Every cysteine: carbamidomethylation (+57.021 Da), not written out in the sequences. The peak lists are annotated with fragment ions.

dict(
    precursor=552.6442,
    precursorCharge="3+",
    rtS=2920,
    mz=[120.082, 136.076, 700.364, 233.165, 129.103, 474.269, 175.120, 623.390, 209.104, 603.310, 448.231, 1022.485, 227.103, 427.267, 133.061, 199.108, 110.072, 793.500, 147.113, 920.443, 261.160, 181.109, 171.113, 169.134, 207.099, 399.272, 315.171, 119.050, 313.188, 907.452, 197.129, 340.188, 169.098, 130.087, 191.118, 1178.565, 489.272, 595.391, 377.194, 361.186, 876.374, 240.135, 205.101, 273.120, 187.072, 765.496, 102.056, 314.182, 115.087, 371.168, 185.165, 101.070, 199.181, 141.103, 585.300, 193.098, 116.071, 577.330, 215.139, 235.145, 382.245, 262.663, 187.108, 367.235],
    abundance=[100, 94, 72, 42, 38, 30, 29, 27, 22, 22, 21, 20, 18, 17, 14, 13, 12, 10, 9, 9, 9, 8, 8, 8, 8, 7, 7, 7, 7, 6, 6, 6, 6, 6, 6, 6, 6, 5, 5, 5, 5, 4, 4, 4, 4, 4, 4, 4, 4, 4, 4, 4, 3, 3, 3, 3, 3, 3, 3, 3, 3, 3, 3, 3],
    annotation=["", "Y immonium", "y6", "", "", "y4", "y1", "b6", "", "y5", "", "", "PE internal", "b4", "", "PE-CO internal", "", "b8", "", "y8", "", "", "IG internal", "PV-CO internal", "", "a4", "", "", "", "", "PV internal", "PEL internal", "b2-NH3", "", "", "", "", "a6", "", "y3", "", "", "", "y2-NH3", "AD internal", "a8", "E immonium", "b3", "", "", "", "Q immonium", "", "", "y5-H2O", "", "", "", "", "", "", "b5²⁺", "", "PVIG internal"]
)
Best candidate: KGQIPVIGYPELADR
Estimated probability: 99%
Not ruled out: nothing close
Elemental formula: C75H122N20O22; Precursor mass error: +3.9 ppm; Bonds covered: 11 of 14; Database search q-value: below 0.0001

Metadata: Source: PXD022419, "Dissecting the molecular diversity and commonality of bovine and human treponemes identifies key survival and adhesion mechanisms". Recorded for this sample: material: cell pellet. Digestion: trypsin. The mass spectrometer was Q Exactive.